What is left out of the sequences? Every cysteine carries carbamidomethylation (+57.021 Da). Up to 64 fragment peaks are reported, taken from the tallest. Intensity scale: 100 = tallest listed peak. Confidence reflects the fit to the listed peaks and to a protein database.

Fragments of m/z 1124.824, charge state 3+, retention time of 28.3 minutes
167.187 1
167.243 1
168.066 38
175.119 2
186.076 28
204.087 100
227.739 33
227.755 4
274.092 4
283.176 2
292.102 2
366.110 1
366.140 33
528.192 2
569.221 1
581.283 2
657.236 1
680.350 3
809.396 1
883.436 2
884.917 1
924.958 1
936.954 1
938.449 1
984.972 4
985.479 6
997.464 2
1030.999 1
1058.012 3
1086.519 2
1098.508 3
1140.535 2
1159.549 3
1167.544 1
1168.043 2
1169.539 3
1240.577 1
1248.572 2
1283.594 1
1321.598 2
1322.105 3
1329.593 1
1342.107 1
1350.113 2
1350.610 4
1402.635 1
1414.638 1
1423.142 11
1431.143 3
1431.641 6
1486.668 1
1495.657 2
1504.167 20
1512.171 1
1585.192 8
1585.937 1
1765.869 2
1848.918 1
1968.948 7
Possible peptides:
1. ISPGKNATGMEVGWYR plus an N-glycan near 1607 Da; its composition is open: 0.90
Fragment matches:
168.066 HexNAc-2H2O
175.119 y(1)
186.076 HexNAc-H2O
204.087 HexNAc
283.176 int PGK
366.140 HexHexNAc
528.192 Hex2HexNAc
581.283 y(4)
680.350 y(5)
809.396 y(6)
883.436 Y0++
984.972 Y1++
985.479 Y1++ M+1
997.464 y(8)
1058.012 Y1+Fuc++
1086.519 b(11)
1098.508 y(9)
1159.549 Y2+Fuc++
1167.544 Y3++
1168.043 Y3++ M+1
1169.539 y(10)
1248.572 Y4++
1283.594 y(11)
1329.593 Y5++
1765.869 Y0
1968.948 Y1

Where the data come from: Peptides were produced with trypsin as the protease. MS/MS fragmentation: HCD.